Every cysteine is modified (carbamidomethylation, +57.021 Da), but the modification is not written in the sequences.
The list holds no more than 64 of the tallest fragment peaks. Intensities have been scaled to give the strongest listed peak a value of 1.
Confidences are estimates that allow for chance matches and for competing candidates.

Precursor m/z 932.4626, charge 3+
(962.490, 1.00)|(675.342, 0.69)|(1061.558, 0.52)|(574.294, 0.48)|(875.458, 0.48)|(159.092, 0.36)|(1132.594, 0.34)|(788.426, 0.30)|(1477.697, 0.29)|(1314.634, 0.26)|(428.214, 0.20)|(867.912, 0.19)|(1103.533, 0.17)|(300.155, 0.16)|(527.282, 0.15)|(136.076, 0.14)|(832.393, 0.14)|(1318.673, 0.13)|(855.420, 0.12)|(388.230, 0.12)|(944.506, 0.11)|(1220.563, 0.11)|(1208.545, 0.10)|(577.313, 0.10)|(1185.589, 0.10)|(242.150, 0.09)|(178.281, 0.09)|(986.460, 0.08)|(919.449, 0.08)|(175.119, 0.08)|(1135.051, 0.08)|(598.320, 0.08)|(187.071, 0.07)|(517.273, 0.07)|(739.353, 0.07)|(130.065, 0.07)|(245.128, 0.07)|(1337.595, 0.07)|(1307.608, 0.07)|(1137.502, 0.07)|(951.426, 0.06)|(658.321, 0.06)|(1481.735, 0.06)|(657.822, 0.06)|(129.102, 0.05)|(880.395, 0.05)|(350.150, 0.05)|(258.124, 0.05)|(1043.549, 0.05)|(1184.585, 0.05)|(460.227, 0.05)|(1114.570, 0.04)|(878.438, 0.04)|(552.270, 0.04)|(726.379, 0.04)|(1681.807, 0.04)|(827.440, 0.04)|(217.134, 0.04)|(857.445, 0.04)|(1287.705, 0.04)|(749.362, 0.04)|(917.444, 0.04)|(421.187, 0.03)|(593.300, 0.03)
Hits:
1. DALQVAQEMKAEYWAVSSLTGENVR (0.99)
Mods: none; Formula: C121H191N33O41S; Precursor mass error: +2.3 ppm; Intensity explained: 82%; Backbone bonds with an ion: 22 of 24; Organism: Homo sapiens; Order taken from the database: D1-A2, N23-V24
Matched peaks: 175.119: y1 +R | 388.230: y3 +NV | 517.273: y4 +E | 574.294: y5 +G | 675.342: y6 +T | 788.426: y7 +L | 875.458: y8 +S | 962.490: y9 +S | 1061.558: y10 +V | 1132.594: y11 +A | 1318.673: y12 +W | 1481.735: y13 +Y | 1681.807: y15 +AE | 1135.051: y20(2+) | 1184.585: y21(2+) +V | 187.071: b2 +DA | 300.155: b3 +L | 428.214: b4 +Q | 527.282: b5 +V | 598.320: b6 +A | 726.379: b7 +Q | 855.420: b8 +E | 986.460: b9 +M | 1185.589: b11 +KA | 593.300: b11(2+) | 1314.634: b12 +E | 657.822: b12(2+) | 1477.697: b13 +Y | 739.353: b13(2+) | 832.393: b14(2+) +W | 867.912: b15(2+) +A | 917.444: b16(2+) +V | 658.321: y6-NH3 | 857.445: y8-H2O | 1043.549: y10-H2O | 242.150: internal-LQ | 258.124: internal-WA | 350.150: internal-YW | 421.187: internal-YWA | 136.076: immonium Y | 159.092: immonium W

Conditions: Taxonomy: Homo sapiens. The sample: strain: U2OS; material: cells; genotype: overexpression of TMEM55B-GFP; extract: GFP immunoprecipitation, gel bands. Digestion enzyme: trypsin. MS/MS on Orbitrap Fusion Lumos, fragmentation by HCD.